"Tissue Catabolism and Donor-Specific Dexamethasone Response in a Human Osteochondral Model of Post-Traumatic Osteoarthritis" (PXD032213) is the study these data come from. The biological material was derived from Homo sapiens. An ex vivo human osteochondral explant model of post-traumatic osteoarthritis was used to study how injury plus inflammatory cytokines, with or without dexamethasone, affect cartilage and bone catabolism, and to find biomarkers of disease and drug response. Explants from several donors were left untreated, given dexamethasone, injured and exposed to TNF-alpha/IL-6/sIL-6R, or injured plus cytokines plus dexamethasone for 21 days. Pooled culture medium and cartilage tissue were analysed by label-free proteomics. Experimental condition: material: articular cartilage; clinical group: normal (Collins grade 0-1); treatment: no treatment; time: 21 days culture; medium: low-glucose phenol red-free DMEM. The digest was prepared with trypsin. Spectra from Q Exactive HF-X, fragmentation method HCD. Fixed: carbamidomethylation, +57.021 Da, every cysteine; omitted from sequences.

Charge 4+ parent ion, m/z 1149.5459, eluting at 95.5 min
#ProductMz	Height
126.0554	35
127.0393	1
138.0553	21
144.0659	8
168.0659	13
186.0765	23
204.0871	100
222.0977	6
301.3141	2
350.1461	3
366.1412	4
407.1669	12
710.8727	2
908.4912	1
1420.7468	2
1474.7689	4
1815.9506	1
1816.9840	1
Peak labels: no ion series assigned
Match: none found
Measured neutral mass: 4594.154 Da